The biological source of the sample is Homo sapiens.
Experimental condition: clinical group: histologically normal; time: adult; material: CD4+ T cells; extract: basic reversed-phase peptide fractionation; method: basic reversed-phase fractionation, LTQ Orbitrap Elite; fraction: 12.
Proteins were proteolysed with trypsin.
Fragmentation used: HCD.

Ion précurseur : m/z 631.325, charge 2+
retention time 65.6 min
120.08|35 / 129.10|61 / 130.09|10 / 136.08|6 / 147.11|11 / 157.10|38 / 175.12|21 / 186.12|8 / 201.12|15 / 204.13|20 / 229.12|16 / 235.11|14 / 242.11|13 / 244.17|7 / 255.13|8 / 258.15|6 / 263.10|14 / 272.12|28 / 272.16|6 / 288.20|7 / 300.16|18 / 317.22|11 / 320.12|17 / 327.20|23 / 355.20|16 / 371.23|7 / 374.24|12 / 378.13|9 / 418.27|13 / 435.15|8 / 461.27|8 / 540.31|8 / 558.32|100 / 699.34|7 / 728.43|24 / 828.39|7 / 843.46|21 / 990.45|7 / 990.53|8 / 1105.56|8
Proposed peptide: (carb)-LDFDGLPSGIGK, probability 99%
Modifications: carbamylation on the N-terminus
Molecular formula: C56H88N14O19
Organism: Homo sapiens
Measured neutral mass: 1260.635 Da
Order not fixed by the main ion series: G5-L6
Identified fragments: y(1)+ 147.11, y(2)+ 204.13, y(3)+ 317.22, y(4)+ 374.24, y(5)+ 461.27, y(6)+ 558.32, y(8)+ 728.43, y(9)+ 843.46, y(10)+ 990.53, y(11)+ 1105.56, b(1)+ 157.10, b(2)+ 272.12, y(1)-NH3+ 130.09, y(2)-H2O+ 186.12, y(6)-H2O+ 540.31, y(7)-H2O++ 327.20, a(1)+ 129.10, int. DF-CO 235.11, int. PSG 242.11, int. SGI 258.15, int. DF 263.10, int. FDG 320.12, int. GLPS 355.20, int. DFD 378.13, int. DFDG 435.15, F immonium 120.08